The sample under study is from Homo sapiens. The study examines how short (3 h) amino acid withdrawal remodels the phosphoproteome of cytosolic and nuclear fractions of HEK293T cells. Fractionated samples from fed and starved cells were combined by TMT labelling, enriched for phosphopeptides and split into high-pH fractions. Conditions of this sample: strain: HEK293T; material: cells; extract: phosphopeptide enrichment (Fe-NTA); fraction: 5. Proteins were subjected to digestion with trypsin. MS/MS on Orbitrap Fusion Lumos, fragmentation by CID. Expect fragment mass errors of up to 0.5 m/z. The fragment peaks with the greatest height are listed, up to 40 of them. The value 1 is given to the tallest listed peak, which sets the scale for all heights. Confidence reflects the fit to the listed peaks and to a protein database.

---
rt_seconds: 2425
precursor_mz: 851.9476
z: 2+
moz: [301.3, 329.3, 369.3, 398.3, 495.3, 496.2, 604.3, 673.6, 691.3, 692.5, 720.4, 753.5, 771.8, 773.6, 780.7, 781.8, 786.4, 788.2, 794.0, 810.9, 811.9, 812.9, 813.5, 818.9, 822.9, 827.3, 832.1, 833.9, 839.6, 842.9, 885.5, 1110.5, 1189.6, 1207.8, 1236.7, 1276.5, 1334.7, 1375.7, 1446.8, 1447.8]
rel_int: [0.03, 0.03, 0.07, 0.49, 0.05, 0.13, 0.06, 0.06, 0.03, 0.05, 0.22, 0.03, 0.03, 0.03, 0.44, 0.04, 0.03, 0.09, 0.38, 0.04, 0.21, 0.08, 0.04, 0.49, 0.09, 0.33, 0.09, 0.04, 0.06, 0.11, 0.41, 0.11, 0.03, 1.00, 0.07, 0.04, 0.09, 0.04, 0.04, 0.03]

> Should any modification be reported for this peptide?
Yes, a TMT 6/10/11-plex tag on the N-terminus and phosphorylation on S2.

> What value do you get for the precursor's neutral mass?
A neutral mass of 1701.881 Da follows from (m/z − 1.00728) × 2.

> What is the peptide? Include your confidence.
[TMT6plex]-VS[Phospho]PPQPPPPQPPR [0.99]

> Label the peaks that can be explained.
301.3 a1 | 329.3 b1 | 369.3 y3 | 398.3 b2-98 | 495.3 b3-98 | 496.2 b2 | 604.3 y11^2 | 691.3 y6 | 720.4 b5-98 | 788.2 y7 | 842.9 precursor-18^2 | 885.5 y8 | 1110.5 y10 | 1207.8 y11 | 1236.7 b10-98 | 1334.7 b10

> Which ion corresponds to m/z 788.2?
m/z 788.2, ion y7, the last 7 residues (PPPQPPR), charge 1+.

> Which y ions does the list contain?
y3, y6, y7, y8, y10 and y11.